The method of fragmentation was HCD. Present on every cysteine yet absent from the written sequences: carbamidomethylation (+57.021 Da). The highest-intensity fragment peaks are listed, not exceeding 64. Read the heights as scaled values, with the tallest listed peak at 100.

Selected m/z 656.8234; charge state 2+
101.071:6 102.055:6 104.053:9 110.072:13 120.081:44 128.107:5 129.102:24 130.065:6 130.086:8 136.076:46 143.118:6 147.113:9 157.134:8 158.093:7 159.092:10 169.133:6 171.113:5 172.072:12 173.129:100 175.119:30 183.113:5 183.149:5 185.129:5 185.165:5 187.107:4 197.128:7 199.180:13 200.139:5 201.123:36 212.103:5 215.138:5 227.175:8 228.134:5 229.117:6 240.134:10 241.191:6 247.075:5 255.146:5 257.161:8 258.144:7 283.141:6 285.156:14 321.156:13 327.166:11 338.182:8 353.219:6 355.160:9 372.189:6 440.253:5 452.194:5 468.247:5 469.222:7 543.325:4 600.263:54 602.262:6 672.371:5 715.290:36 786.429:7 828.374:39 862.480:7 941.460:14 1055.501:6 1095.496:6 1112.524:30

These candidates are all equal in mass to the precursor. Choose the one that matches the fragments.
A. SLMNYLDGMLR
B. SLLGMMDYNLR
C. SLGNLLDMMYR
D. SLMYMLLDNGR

Answer: C

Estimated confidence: 0.99
Peaks accounted for: y1+ 175.119; y2+ 338.182; y3+ 469.222; y4+ 600.263; y5+ 715.290; y6+ 828.374; y7+ 941.460; y8+ 1055.501; y9+ 1112.524; b2+ 201.123; b3+ 258.144; b4+ 372.189; y1-NH3+ 158.093; y2-NH3+ 321.156; y3-NH3+ 452.194; y9-NH3+ 1095.496; b2-H2O+ 183.113; b3-H2O+ 240.134; b4-NH3+ 355.160; b5-NH3+ 468.247; a2+ 173.129; internal LG-CO 143.118; internal LG 171.113; internal GN 172.072; internal LL-CO 199.180; internal NL-CO 200.139; internal LL 227.175; internal NL 228.134; internal LD 229.117; internal DM 247.075; internal LGN 285.156; imm M 104.053; imm Y 136.076